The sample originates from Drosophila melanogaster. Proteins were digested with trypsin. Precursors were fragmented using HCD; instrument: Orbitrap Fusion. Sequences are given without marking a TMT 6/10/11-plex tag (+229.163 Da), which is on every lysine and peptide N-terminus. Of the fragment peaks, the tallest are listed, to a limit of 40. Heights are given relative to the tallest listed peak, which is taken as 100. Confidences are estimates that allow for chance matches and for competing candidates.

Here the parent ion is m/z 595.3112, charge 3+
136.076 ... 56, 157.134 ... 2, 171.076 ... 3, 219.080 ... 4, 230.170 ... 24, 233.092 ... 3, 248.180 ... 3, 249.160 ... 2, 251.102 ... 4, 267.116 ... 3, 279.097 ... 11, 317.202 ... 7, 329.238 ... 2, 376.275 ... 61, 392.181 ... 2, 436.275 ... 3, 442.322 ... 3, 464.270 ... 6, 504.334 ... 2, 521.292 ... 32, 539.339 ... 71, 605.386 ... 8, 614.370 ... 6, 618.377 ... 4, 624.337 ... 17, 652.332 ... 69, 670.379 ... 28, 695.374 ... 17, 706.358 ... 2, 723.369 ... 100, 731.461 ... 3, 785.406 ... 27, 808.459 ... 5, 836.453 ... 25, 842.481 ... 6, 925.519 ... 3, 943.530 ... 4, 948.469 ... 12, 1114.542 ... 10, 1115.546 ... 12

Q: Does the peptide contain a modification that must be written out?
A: No, nothing to report.

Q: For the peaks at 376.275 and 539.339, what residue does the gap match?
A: Measured gap 163.064 versus residue mass 163.063: a match to tyrosine (Y).

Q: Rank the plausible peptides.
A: SFGMAIYDMYK
Confidence in the match: confident, 99%

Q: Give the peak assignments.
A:
136.076: Imm-Y
230.170: intact tag
251.102: int(YD-CO)
279.097: int(YD)
317.202: b1
376.275: y1
392.181: int(IYD)
436.275: a2
464.270: b2
521.292: b3
539.339: y2
624.337: a4
652.332: b4
670.379: y3
695.374: a5
723.369: b5
785.406: y4
808.459: a6
836.453: b6
948.469: y5
1114.542: b8
1115.546: b8 isotope

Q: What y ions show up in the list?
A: y1, y2, y3, y4 and y5.